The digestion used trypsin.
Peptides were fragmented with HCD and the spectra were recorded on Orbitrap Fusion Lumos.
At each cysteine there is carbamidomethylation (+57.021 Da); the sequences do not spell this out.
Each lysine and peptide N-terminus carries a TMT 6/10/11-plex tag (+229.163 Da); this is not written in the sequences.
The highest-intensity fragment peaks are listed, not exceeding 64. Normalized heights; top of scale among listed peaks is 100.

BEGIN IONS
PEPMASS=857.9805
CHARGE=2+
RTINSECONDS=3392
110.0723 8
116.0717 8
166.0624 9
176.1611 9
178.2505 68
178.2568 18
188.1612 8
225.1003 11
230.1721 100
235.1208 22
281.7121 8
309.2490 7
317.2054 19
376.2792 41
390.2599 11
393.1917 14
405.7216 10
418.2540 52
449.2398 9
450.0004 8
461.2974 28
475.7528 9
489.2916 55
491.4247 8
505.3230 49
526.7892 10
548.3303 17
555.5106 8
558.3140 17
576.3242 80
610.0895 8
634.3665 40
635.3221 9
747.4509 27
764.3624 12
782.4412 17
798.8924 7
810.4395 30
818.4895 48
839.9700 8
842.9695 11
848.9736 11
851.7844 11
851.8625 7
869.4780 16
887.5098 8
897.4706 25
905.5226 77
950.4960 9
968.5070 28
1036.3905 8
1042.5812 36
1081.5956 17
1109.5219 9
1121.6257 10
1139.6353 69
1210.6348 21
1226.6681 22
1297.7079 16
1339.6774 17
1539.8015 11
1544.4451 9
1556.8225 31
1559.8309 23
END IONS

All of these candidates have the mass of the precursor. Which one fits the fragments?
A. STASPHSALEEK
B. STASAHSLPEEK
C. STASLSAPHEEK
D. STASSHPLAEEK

The answer is A. Matching the b and y ions to the spectrum gives 22 for A, 13 for B, 13 for C and 16 for D.

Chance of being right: 99%
Labelled peaks: y1 at 376.2792, y2 at 505.3230, y3 at 634.3665, y4 at 747.4509, y5 at 818.4895, y6 at 905.5226, y7 at 1042.5812, y8 at 1139.6353, y9 at 1226.6681, y10 at 1297.7079, b1 at 317.2054, b2 at 418.2540, b3 at 489.2916, b4 at 576.3242, b6 at 810.4395, b6++ at 405.7216, b7 at 897.4706, b7++ at 449.2398, b8 at 968.5070, b9 at 1081.5956, b10 at 1210.6348, b11 at 1339.6774, y6-H2O at 887.5098, y8-H2O at 1121.6257, b4-H2O at 558.3140, b8-H2O at 950.4960, b8-H2O++ at 475.7528, a2 at 390.2599, a3 at 461.2974, a4 at 548.3303, a6 at 782.4412, a7 at 869.4780, parent-H2O++ at 848.9736, int(HS) at 225.1003, int(PH) at 235.1208, int(ASPH) at 393.1917, int(PHSALE) at 635.3221, immonium H at 110.0723, tag ion at 230.1721